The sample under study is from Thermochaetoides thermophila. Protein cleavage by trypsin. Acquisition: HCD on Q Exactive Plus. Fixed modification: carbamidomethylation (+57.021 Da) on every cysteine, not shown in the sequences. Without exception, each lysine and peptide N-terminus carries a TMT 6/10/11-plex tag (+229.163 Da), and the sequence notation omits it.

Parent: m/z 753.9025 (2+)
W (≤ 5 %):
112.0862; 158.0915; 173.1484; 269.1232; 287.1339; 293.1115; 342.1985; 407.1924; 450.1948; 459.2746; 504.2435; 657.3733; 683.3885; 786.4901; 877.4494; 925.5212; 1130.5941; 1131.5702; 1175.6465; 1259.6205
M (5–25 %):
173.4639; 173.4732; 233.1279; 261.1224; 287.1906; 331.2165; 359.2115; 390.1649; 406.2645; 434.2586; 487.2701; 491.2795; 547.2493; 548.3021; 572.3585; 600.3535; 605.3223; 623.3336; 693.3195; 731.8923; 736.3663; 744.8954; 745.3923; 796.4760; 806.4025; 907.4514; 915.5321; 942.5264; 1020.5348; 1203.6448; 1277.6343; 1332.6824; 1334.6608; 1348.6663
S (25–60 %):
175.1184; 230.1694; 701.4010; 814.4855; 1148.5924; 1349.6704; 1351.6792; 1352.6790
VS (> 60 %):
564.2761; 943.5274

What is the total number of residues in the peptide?
It has 10 residues.

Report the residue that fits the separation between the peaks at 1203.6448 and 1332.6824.
The gap amounts to 129.0376; the matching residue is glutamate (E) at residue mass 129.0426.

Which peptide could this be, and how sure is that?
EQLTLEPYER, probability 99%

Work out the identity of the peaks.
112.0862 (imm(R-NH3)) | 158.0915 (y1-NH3) | 175.1184 (y1) | 230.1694 (tag ion) | 233.1279 (internal PY-CO) | 261.1224 (internal PY) | 287.1339 (y2-NH3) | 293.1115 (internal YE) | 331.2165 (a1) | 359.2115 (b1) | 390.1649 (internal EPY) | 450.1948 (y3-NH3) | 459.2746 (a2) | 487.2701 (b2) | 547.2493 (y4-NH3) | 564.2761 (y4) | 572.3585 (a3) | 600.3535 (b3) | 683.3885 (b4-H2O) | 693.3195 (y5) | 701.4010 (b4) | 744.8954 (parent-H2O(2+)) | 745.3923 (parent-NH3(2+)) | 786.4901 (a5) | 796.4760 (b5-H2O) | 806.4025 (y6) | 814.4855 (b5) | 907.4514 (y7) | 915.5321 (a6) | 925.5212 (b6-H2O) | 943.5274 (b6) | 1020.5348 (y8) | 1131.5702 (y9-NH3) | 1148.5924 (y9) | 1175.6465 (a8) | 1203.6448 (b8) | 1332.6824 (b9)

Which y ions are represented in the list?
y1, y4, y5, y6, y7, y8 and y9.

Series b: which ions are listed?
b1, b2, b3, b4, b5, b6, b8 and b9.

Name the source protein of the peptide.
rRNA 2'-O-methyltransferase fibrillarin (CTHT_0067980, G0SGY2, Chaetomium thermophilum), residues 288 to 297.

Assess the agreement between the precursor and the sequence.
With a calculated m/z of 753.9037, the error comes to -1.6 ppm.